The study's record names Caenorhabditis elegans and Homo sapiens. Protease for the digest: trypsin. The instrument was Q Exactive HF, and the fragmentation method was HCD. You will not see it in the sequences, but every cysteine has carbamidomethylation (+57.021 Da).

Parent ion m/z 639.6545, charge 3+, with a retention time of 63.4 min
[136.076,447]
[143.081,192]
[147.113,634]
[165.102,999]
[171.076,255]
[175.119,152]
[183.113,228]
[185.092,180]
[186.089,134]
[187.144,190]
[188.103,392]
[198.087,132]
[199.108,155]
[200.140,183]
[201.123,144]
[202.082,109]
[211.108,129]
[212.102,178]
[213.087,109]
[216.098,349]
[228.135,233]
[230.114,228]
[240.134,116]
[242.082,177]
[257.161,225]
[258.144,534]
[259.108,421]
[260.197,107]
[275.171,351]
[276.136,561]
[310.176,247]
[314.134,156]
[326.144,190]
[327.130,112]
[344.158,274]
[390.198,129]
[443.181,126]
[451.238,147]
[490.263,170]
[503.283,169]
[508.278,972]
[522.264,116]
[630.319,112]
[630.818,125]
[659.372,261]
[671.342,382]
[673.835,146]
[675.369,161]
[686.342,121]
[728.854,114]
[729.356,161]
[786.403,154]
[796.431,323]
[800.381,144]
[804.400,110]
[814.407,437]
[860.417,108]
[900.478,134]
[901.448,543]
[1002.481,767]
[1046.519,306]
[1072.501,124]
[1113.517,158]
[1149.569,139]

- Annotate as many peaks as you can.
  y1 +K at 147.113, y2 +Q at 275.171, y3 +D at 390.198, y4 +L at 503.283, y6 +GV at 659.372, y7 +H at 796.431, y9 +SY at 1046.519, y11^2+ +NV at 630.319, y12^2+ +S at 673.835, b2 +NT at 216.098, b3 +Q at 344.158, y2-18 at 257.161, y2-17 at 258.144, y13-17^2+ at 729.356, b2-18 at 198.087, b3-18 at 326.144, b3-17 at 327.130, a2 at 188.103, immonium Y at 136.076, y11^2+ M+1 at 630.818

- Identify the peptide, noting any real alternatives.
  NTQVQSNVSYHGVLDQK 0.99

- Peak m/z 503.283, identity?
  The identity of the m/z 503.283 peak is y4: the last 4 residues (LDQK), charge 1+.

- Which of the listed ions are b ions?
  b2 and b3.